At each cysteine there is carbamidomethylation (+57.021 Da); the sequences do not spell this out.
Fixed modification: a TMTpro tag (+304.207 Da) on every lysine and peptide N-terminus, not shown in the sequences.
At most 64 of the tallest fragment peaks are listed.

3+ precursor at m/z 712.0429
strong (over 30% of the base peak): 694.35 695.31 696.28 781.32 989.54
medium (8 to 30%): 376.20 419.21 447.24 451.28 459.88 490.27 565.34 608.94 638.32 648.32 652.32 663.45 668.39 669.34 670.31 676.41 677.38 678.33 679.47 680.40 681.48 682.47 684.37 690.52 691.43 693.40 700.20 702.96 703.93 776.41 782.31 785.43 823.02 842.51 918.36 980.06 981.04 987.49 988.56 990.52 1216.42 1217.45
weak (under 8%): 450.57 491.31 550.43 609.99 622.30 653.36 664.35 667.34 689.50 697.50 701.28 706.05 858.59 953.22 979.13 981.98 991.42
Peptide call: NAPQNSTQAHSENK
Chance of being right: 99%
Mods: only the fixed ones; Molecular formula: C76[13C]14H146N24[15N]4O31; Calculated monoisotopic mass: 2133.1060 Da; Explained intensity: 41%; Bond coverage: 8 of 13; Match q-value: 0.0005; Protein: Interferon-stimulated 20 kDa exonuclease-like 2 (ISG20L2, Q9H9L3); Protein positions: 154-167
Peaks accounted for:
- 451.28: y1
- 565.34: y2
- 694.35: y3
- 781.32: y4
- 918.36: y5
- 459.88: y5^2+
- 989.54: y6
- 823.02: y12^2+
- 858.59: y13^2+
- 419.21: b1
- 490.27: b2
- 608.94: b9^2+
- 785.43: b12^2+
- 842.51: b13^2+
- 676.41: y3-18
- 550.43: y7-18^2+
- 668.39: b10-18^2+
- 776.41: b12-18^2+
- 677.38: b10^2+ or y3-17
- 706.05: prec-18^3+
- 782.31: y4 13C
- 990.52: y6 13C

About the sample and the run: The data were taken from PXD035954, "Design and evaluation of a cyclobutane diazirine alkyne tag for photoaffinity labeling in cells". Biological source: Homo sapiens. Protease used: trypsin. MS/MS on Orbitrap Fusion Lumos, fragmentation by CID. MS2 resolution: low (0.5 m/z tolerance).